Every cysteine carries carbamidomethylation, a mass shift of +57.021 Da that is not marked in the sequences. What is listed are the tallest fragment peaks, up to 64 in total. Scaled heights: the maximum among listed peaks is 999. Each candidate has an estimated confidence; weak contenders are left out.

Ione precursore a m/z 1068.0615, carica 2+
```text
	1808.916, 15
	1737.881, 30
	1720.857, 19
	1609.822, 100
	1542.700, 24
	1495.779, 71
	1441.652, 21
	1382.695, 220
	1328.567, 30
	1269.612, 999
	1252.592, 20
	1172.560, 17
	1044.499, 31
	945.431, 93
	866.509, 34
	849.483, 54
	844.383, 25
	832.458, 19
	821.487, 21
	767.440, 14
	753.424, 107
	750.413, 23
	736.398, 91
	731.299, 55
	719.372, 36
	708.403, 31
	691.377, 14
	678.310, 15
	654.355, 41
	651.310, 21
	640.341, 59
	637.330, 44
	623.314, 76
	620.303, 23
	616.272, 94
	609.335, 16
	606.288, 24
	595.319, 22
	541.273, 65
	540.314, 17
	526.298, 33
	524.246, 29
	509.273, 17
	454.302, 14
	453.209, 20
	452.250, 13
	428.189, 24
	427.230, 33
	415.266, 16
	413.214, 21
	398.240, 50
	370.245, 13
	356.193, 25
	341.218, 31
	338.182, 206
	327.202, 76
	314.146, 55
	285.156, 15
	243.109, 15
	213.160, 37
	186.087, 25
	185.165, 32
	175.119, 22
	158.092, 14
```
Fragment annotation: y1 175.119; y2 338.182; y3 453.209; y4 616.272; y5 731.299; y6 844.383; y7 945.431; y8 1044.499; y9 1172.560; y10 1269.612; y11 1382.695; y12 1495.779; y13 1609.822; y14 1737.881; y15 1808.916; b2 213.160; b3 327.202; b4 398.240; b5 526.298; b6 640.341; b7 753.424; b8 866.509; y1-17 158.092; y10-17 1252.592; y14-17 1720.857; b5-17 509.273; b6-17 623.314; b7-17 736.398; b8-17 849.483; a2 185.165; a4 370.245; int NA 186.087; int QN 243.109; int VNA 285.156; int NAQ 314.146; int NLL 341.218; int QNL 356.193; int VNAQ 413.214; int AQNL 427.230; int NAQN 428.189
Proposed peptides:
1. IVNAQNLLPQVTIDYDYR - 99%
Modifications: none
Formula: C96H151N25O30
Intensity explained: 83%
Backbone bonds with an ion: 16 of 17
Protein match: Magnesium-chelatase subunit ChlI (chlI, P51634)
Organism: Synechocystis sp.
Precursor neutral mass: 2134.108 Da

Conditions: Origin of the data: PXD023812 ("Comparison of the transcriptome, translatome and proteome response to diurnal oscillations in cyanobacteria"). Derived from Synechocystis sp. PCC 6803 substr. GT-I. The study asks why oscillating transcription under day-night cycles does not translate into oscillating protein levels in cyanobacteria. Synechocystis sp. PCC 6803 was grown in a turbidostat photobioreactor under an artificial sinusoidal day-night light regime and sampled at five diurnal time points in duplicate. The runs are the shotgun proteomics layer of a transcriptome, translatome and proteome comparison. Experimental condition: strain: PCC 6803 substrain GT-I; material: cells; medium: BG-11; setting: turbidostat photobioreactor, artificial day-night light regime, 7% CO2. Proteolytic enzyme: trypsin. Setup: Q Exactive HF, HCD.